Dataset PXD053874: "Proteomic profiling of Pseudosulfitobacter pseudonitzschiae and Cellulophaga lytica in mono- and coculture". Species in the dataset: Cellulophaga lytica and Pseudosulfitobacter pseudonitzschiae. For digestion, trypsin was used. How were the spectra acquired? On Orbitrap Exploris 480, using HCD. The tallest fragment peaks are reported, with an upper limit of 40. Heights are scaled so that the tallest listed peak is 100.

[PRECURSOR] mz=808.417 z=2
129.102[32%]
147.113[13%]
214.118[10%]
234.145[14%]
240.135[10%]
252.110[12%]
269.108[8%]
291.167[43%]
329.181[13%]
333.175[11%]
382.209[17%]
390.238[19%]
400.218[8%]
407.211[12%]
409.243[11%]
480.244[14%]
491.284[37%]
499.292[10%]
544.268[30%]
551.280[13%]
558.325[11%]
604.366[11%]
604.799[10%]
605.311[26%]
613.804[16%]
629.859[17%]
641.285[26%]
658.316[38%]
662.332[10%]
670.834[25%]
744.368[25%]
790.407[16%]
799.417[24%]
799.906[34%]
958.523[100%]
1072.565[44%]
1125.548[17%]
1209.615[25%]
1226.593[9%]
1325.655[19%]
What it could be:
- KFMHNPQEITVGSK	near certain
Mods: none
Molecular formula: C71H114N20O21S
Monoisotopic mass: 1614.8188 Da
Share of listed intensity explained: 81%
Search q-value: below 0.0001
Observed mass: 1614.819 Da
Annotation: 129.102 = y1-H2O; 147.113 = y1; 234.145 = y2; 252.110 = int HN; 269.108 = int MH; 291.167 = y3; 390.238 = y4; 407.211 = b3; 491.284 = y5; 544.268 = b4; 604.366 = y6; 604.799 = b10-H2O^2+; 605.311 = y11^2+; 613.804 = b10^2+; 641.285 = b5-NH3; 658.316 = b5; 662.332 = y12-NH3^2+; 670.834 = y12^2+; 744.368 = y13^2+; 799.417 = parent-H2O^2+; 799.906 = parent-NH3^2+; 958.523 = y9; 1072.565 = y10; 1125.548 = b9; 1209.615 = y11; 1226.593 = b10; 1325.655 = b11